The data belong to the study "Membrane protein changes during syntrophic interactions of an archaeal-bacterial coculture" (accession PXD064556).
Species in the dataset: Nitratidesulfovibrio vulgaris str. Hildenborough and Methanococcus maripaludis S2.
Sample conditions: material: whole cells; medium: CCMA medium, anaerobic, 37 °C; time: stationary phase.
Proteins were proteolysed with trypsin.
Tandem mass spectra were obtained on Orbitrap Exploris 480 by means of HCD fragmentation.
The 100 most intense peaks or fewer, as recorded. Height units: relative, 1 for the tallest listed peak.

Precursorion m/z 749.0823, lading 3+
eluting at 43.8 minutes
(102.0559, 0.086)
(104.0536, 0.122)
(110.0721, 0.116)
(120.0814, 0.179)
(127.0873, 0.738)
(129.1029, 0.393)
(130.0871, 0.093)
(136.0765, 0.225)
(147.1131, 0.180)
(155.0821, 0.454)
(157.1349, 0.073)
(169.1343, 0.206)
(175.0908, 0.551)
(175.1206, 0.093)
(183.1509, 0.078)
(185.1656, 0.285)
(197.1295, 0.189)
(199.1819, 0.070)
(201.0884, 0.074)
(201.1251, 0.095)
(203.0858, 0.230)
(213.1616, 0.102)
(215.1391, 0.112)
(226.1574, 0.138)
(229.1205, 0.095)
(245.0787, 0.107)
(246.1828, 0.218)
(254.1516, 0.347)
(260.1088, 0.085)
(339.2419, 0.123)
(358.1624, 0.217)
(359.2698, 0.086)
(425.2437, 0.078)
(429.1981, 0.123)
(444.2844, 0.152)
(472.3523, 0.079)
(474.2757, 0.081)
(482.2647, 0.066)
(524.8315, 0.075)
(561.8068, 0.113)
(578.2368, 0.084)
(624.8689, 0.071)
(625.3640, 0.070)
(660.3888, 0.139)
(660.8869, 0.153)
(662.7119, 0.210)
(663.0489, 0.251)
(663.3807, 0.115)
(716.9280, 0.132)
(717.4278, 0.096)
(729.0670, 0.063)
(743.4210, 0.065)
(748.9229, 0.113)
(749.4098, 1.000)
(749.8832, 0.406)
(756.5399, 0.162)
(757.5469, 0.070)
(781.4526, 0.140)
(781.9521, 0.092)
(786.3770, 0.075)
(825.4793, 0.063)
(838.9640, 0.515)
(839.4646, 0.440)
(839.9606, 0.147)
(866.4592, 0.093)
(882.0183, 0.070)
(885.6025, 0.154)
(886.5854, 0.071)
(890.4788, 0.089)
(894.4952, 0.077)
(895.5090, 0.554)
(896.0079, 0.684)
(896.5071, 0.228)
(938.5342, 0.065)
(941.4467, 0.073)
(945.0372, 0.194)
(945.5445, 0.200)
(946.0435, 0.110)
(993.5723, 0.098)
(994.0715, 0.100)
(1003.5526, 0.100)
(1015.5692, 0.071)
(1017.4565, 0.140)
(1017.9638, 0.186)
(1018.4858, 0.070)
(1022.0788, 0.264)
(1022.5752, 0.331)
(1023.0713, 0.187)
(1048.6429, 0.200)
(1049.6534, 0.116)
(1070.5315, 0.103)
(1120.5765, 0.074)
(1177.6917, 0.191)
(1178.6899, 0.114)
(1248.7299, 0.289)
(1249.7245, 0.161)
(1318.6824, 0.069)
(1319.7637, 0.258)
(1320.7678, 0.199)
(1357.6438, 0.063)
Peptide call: AMGPVIDELAAEYEGKVLIVK
Est. probability: 0.99
PTMs: none
Precursor mass error: +7.8 ppm
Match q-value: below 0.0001
Taxon: Nitratidesulfovibrio vulgaris
Measured neutral mass: 2244.225 Da
Order not fixed by the main ion series: A1-M2, Y13-E14, G15-V17
Peak identities:
| m/z | ion |
|---|---|
| 102.0559 | imm. E |
| 104.0536 | imm. M |
| 129.1029 | y1-H2O |
| 130.0871 | y1-NH3 |
| 136.0765 | imm. Y |
| 147.1131 | y1 |
| 175.0908 | a2 |
| 203.0858 | b2 |
| 246.1828 | y2 |
| 254.1516 | int GPV |
| 260.1088 | b3 |
| 358.1624 | int IDE |
| 359.2698 | y3 |
| 425.2437 | int PVID |
| 429.1981 | int DELA |
| 472.3523 | y4 |
| 524.8315 | y9++ |
| 624.8689 | y11++ |
| 660.3888 | y12++ |
| 660.8869 | y12++ isotope |
| 662.7119 | y18+++ |
| 663.0489 | y18+++ isotope |
| 663.3807 | y18+++ 2nd isotope |
| 716.9280 | y13++ |
| 717.4278 | y13++ isotope |
| 756.5399 | y7 |
| 757.5469 | y7 isotope |
| 781.4526 | y14++ |
| 781.9521 | y14++ isotope |
| 838.9640 | y15++ |
| 839.4646 | y15++ isotope |
| 839.9606 | y15++ 2nd isotope |
| 895.5090 | y16++ |
| 896.0079 | y16++ isotope |
| 896.5071 | y16++ 2nd isotope |
| 945.0372 | y17++ |
| 945.5445 | y17++ isotope |
| 946.0435 | y17++ 2nd isotope |
| 993.5723 | y18++ |
| 994.0715 | y18++ isotope |
| 1022.0788 | y19++ |
| 1022.5752 | y19++ isotope |
| 1023.0713 | y19++ 2nd isotope |
| 1048.6429 | y9 |
| 1049.6534 | y9 isotope |
| 1177.6917 | y10 |
| 1178.6899 | y10 isotope |
| 1248.7299 | y11 |
| 1249.7245 | y11 isotope |
| 1319.7637 | y12 |
| 1320.7678 | y12 isotope |